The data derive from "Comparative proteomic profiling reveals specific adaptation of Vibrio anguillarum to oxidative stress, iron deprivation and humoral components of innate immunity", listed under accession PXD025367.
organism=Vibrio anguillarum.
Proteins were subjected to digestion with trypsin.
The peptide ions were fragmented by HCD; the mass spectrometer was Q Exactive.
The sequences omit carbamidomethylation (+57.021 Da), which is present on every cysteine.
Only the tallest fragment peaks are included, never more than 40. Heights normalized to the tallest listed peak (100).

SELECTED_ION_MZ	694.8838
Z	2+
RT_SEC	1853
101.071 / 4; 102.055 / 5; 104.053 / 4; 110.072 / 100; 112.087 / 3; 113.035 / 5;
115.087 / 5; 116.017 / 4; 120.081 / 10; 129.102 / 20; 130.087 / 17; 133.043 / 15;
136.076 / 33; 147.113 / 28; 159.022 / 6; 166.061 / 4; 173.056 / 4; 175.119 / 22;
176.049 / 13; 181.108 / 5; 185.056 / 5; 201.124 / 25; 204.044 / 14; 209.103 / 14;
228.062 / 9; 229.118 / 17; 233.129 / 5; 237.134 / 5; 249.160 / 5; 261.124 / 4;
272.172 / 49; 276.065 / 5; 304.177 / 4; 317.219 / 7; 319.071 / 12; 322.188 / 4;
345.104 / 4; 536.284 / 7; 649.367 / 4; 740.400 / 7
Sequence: DLVHAIPYYGIK
Posterior probability: 90%
Modifications: none | Formula: C67H101N15O17 | Monoisotopic mass: 1387.7500 Da | Cleavages seen: 5 of 11 | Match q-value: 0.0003 | Source protein: Aconitate hydratase B (acnB, A0AAW4BFE4) | Measured neutral mass: 1387.753 Da | Order not fixed by the main ion series: D1-L2, V3-A5, P7-Y9, G10-I11
Ion assignments: 110.072 -> immonium H | 129.102 -> y1-H2O | 130.087 -> y1-NH3 | 136.076 -> immonium Y | 147.113 -> y1 | 181.108 -> internal-HA-CO | 201.124 -> a2 | 209.103 -> internal-HA | 229.118 -> b2 | 233.129 -> internal-PY-CO | 237.134 -> internal-VH | 261.124 -> internal-PY | 317.219 -> y3 | 322.188 -> internal-HAI | 536.284 -> b5 | 649.367 -> b6 | 740.400 -> y6